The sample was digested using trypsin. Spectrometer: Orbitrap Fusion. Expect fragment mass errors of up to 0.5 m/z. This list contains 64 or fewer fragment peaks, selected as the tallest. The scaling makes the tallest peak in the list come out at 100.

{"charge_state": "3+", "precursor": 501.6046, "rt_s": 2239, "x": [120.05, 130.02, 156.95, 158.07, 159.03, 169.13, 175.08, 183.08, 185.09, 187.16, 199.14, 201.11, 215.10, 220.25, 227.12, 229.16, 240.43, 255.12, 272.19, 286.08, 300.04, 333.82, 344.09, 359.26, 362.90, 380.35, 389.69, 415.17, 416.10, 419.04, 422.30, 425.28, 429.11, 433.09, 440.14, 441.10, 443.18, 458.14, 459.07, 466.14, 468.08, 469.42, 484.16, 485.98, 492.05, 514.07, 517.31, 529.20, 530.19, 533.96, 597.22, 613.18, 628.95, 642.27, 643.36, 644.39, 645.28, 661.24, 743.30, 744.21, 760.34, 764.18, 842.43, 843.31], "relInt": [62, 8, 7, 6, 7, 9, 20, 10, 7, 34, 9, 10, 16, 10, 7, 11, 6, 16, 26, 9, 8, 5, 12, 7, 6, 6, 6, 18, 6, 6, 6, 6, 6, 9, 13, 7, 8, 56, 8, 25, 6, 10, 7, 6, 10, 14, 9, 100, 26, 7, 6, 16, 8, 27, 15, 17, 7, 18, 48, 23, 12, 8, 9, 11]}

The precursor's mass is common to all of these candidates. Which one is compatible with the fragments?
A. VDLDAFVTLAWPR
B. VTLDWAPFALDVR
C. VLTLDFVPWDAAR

A (VDLDAFVTLAWPR). Number of matched b and y ions: 14 for A, 4 for B and 2 for C.

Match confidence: confident
Annotation: imm(F) (120.05), y1-H2O (156.95), imm(W) (159.03), y1 (175.08), a2 (187.16), b2 (215.10), y2-NH3 (255.12), y2 (272.19), a3 (300.04), a4 (415.17), y3-H2O (440.14), b4 (443.18), y3 (458.14), y3 M+1 (459.07), y4 (529.20), y4 M+1 (530.19), y5 (642.27), y5 M+1 (643.36), b6 (661.24), y6 (743.30), y6 M+1 (744.21), b7 (760.34), y7 (842.43), b8-H2O (843.31)